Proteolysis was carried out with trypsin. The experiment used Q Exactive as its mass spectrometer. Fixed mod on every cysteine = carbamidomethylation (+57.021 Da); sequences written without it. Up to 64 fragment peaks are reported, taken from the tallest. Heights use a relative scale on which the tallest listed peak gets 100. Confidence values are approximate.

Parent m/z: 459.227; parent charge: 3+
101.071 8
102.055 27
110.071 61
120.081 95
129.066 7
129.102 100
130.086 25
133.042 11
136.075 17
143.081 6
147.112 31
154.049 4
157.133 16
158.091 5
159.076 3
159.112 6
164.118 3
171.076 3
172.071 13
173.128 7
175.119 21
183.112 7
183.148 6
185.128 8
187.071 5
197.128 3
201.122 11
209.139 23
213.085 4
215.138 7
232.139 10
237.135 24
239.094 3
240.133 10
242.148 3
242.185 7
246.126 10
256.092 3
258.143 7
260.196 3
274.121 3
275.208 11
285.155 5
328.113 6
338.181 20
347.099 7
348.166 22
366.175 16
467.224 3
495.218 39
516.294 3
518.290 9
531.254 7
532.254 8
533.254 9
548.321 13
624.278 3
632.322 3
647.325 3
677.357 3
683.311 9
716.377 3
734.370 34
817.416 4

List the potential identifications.
HVEEFGECLKK (99%)

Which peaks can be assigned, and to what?
immonium E 102.055 | immonium H 110.071 | immonium F 120.081 | y1-H2O+ 129.102 | y1-NH3+ 130.086 | immonium C(cam) 133.042 | y1+ 147.112 | internal GE-CO 159.076 | internal GE 187.071 | a2+ 209.139 | b2+ 237.135 | internal LK 242.185 | internal CL-CO 246.126 | internal CL 274.121 | y2+ 275.208 | a3+ 338.181 | internal GEC 347.099 | b3-H2O+ 348.166 | b3+ 366.175 | a4+ 467.224 | b4+ 495.218 | internal ECLK 531.254 | y4+ 548.321 | b5-H2O+ 624.278 | y5+ 677.357 | y6-H2O+ 716.377